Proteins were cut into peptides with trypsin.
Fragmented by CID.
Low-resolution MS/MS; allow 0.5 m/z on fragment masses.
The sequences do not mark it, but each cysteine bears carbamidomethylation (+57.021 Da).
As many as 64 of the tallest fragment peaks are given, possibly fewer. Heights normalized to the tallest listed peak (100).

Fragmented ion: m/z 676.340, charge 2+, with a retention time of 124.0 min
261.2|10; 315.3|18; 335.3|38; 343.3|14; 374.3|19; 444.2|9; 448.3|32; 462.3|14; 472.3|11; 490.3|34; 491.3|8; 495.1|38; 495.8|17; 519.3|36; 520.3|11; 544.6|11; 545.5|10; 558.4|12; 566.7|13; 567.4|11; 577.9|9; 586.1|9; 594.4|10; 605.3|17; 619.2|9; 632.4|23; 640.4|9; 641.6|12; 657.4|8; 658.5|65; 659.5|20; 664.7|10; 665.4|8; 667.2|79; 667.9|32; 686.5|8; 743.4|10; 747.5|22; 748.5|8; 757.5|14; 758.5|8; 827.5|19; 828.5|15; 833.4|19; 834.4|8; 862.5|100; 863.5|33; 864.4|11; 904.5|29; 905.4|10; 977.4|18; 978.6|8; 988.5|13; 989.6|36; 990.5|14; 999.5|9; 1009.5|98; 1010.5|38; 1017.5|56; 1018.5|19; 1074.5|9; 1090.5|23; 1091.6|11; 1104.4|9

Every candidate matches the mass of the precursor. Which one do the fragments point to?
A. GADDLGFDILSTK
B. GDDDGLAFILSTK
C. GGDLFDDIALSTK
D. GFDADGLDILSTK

C, that is, GGDLFDDIALSTK.

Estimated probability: 99%
Peak identities:
  335.3 y_3
  448.3 y_4
  519.3 y_5
  632.4 y_6
  747.5 y_7
  374.3 y_7++
  862.5 y_8
  1009.5 y_9
  343.3 b_4
  490.3 b_5
  605.3 b_6
  833.4 b_8
  904.5 b_9
  1017.5 b_10
  472.3 b_5-H2O
  999.5 b_10-H2O
  315.3 a_4
  462.3 a_5
  667.2 precursor-H2O++
  491.3 b_5 isotope
  520.3 y_5 isotope
  748.5 y_7 isotope
  834.4 b_8 isotope
  863.5 y_8 isotope
  905.4 b_9 isotope
  1010.5 y_9 isotope
  1018.5 b_10 isotope